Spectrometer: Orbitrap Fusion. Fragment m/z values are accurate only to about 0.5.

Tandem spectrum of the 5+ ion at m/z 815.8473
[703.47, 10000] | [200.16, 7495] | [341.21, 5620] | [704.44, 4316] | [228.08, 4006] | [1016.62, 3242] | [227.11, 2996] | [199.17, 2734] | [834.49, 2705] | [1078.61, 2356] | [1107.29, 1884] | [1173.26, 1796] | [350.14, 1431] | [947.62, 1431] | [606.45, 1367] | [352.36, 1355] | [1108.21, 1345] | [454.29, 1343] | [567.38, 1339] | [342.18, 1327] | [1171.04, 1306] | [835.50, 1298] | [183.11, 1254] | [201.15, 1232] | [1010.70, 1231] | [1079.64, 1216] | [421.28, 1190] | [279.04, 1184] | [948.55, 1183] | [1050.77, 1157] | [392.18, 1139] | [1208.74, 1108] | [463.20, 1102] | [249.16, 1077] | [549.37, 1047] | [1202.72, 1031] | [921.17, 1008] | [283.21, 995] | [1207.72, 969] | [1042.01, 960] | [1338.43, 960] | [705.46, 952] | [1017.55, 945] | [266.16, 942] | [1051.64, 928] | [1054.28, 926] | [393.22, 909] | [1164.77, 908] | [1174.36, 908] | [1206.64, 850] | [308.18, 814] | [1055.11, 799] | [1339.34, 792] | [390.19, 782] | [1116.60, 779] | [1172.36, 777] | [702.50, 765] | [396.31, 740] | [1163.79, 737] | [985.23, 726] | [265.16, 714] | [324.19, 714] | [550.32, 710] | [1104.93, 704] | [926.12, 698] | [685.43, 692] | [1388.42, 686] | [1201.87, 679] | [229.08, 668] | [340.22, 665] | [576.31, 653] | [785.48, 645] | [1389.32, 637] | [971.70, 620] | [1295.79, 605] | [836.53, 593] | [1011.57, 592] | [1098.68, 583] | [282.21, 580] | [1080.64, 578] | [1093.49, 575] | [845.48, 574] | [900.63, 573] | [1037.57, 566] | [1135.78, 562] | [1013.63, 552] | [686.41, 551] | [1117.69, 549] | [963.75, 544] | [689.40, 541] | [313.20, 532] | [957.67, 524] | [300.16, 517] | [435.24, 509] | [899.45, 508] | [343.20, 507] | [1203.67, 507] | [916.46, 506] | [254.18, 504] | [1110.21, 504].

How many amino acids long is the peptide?
Residue count: 36.

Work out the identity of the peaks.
[(283.21, "y2 +QK(+8)"), (396.31, "y3 +I"), (606.45, "y5 +PL"), (703.47, "y6 +P"), (352.36, "y6(2+)"), (834.49, "y7 +M"), (947.62, "y8 +L"), (1078.61, "y9 +M"), (1206.64, "y10 +Q"), (1388.42, "y24(2+)"), (1016.62, "y27(3+) +GTL"), (228.08, "b2 +NL"), (341.21, "b3 +L"), (454.29, "b4 +I"), (567.38, "b5 +L"), (845.48, "b7 +YD"), (916.46, "b8 +A"), (265.16, "y2-H2O"), (266.16, "y2-NH3"), (685.43, "y6-H2O"), (324.19, "b3-NH3"), (549.37, "b5-H2O"), (899.45, "b8-NH3"), (1107.29, "b21-H2O(2+)"), (200.16, "a2"), (313.20, "a3"), (704.44, "y6 iso1"), (835.50, "y7 iso1"), (1079.64, "y9 iso1")]

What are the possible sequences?
NLLILYDAIGTLADSVGHHLNK(+8)PEYIQMLMPPLIQK(+8)
Conf.: almost certain, 99%
Also possible: none